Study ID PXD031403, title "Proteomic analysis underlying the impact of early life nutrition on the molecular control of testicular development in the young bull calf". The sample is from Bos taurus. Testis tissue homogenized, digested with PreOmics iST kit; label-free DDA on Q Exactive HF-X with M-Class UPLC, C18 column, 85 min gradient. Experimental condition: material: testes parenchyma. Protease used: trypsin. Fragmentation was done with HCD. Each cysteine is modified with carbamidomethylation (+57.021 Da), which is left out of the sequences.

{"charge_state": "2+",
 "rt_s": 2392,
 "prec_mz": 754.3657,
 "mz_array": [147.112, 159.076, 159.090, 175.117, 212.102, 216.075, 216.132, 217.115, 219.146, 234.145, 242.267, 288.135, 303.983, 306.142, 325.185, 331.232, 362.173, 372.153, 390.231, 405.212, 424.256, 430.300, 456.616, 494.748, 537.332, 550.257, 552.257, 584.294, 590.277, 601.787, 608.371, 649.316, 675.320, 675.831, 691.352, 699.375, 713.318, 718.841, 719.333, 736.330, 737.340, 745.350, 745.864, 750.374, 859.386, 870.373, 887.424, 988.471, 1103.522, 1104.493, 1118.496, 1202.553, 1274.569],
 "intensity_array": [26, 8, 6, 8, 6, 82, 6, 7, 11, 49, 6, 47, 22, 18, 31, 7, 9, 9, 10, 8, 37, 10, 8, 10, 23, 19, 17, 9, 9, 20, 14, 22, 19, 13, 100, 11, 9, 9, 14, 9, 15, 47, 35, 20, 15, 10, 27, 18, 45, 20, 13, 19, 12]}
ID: ASFVDTHTVCGVSK 0.99
Modified residues: only the fixed ones
Theoretical neutral mass: 1506.7137 Da
Mass error: +2.1 ppm
Bonds covered: 12 of 13
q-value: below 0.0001
Protein: Thioredoxin reductase 2, mitochondrial (TXNRD2, Q9N2I8)
Taxon: Bos taurus
Order not fixed by the main ion series: G11-V12
Fragment assignments: 234.145: y2, 745.350: parent-H2O^2, 288.135: b3-H2O, 1103.522: y10, 745.864: parent-NH3^2, 887.424: y8, 147.112: y1, 649.316: y6, 601.787: y11^2, 750.374: y7, 675.320: y12^2, 1202.553: y11, 550.257: y5, 306.142: b3, 988.471: y9, 552.257: y10^2, 859.386: b8, 1118.496: b10, 1274.569: b12, 494.748: y9^2, 390.231: y4, 718.841: y13^2, 405.212: b4, 159.076: b2, 217.115: y2-NH3, 216.132: y2-H2O